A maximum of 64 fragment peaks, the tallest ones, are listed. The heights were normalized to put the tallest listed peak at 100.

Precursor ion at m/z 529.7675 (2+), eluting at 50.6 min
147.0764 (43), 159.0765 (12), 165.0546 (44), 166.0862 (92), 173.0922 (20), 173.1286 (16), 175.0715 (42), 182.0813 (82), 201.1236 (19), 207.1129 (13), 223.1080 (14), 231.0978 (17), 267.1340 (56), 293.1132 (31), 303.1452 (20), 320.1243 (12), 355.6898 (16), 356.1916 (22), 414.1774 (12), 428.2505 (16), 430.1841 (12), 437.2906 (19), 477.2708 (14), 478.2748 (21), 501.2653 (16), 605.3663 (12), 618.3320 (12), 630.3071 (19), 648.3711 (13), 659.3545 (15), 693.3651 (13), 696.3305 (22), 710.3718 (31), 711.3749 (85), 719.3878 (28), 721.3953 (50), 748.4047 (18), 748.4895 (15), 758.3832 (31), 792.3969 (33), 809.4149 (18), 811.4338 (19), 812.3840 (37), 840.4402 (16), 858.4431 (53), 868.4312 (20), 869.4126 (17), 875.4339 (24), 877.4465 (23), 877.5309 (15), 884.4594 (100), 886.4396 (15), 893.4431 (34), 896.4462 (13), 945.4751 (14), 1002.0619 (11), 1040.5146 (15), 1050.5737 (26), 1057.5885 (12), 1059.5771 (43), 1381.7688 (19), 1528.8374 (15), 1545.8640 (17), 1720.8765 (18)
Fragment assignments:
- 166.0862: y1+ +F
- 303.1452: y2+ +H
- 758.3832: y6+
- 886.4396: y7+ +Q
- 173.0922: b2+ +TA
- 893.4431: b8+
- 414.1774: y3-NH3+
- 868.4312: y7-H2O+
- 869.4126: y7-NH3+
- 875.4339: b8-H2O+
Putative peptide: TAQDLVQHF [99%]
Modifications: none
Elemental formula: C47H71N13O15
Monoisotopic mass: 1057.5193 Da
Backbone bonds with an ion: 4 of 8
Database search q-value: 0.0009
Source protein: Serine/threonine-protein kinase SMG1 (SMG1, Q96Q15)
Protein positions: 1458-1466

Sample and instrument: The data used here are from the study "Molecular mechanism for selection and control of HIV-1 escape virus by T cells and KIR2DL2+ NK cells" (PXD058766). Organisms in this study: Homo sapiens and Human immunodeficiency virus 1. HLA class I-peptide complexes immunoprecipitated with W6/32 from infected cells, acid-eluted, RP-HPLC pre-fractionated into odd/even pools; nanoLC C18 60 min gradient, Q Exactive HF-X DDA, HCD. Sample details: strain: CD4.221-C*12:02; material: B lymphoblastoid cells; treatment: HIV-1 NL4-3 PolV472A infection; genotype: virus Pol V472A mutant; time: 3 days post infection; extract: HLA class I peptides (W6/32 immunoprecipitation); fraction: even fraction pool. No protease was added before measurement.